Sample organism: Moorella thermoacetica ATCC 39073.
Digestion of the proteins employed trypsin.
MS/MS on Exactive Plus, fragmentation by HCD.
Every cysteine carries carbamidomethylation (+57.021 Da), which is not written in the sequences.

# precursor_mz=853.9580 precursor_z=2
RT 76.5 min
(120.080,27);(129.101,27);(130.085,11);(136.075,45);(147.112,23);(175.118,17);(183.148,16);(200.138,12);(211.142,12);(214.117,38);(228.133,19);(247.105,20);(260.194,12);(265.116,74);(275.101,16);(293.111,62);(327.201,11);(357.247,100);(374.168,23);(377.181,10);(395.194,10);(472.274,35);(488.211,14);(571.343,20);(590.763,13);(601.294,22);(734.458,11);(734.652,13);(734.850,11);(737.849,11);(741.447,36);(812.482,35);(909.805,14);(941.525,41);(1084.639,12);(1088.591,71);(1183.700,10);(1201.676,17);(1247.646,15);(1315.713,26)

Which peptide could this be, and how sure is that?
EYVNLFEAGIVDPLK
Posterior probability: 0.99

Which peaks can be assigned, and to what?
120.08 [immonium F], 129.10 [y1-18], 130.09 [y1-17], 136.08 [immonium Y], 147.11 [y1], 183.15 [int. PL-28], 200.14 [int. NL-28], 211.14 [int. PL], 214.12 [int. VN], 228.13 [int. NL], 260.19 [y2], 265.12 [a2], 275.10 [b2-18], 293.11 [b2], 327.20 [int. VNL], 357.25 [y3], 374.17 [b3-18], 377.18 [int. YVN], 472.27 [y4], 488.21 [b4-18], 571.34 [y5], 601.29 [b5-18], 741.45 [y7], 812.48 [y8], 941.53 [y9], 1088.59 [y10], 1201.68 [y11], 1315.71 [y12]

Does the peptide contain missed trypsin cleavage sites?
Count: 0.

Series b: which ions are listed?
b2.

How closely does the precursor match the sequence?
The error is +5.1 ppm relative to the theoretical m/z of 853.9536.

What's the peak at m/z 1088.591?
The ion y10 accounts for m/z 1088.591: the last 10 residues (FEAGIVDPLK), charge 1+.